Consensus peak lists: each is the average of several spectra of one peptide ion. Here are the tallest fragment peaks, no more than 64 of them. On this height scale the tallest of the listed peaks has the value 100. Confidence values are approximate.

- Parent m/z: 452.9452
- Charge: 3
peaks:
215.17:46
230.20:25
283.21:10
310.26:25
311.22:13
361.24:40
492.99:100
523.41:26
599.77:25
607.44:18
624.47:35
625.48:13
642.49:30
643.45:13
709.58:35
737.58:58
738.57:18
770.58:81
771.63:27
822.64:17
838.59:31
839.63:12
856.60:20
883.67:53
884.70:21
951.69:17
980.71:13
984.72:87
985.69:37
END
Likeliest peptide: TGTLTIGRPVITK [0.99]
PTMs: none
Chemical formula: C60H109N17O18
Theoretical neutral mass: 1355.8136 Da
Residues the ladder does not order: T1-G2, T3-L4, G7-V10, I11-K13
Peak annotations: 492.99 [y9²⁺], 984.72 [y9], 770.58 [y7], 883.67 [y8], 361.24 [y3], 985.69 [y9+i], 771.63 [y7+i], 230.20 [y2-H2O], 599.77 [y11²⁺], 884.70 [y8+i]

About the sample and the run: Species: Zea mays. For these spectra the fragmentation method was HCD. MS2 resolution: low (0.5 m/z tolerance).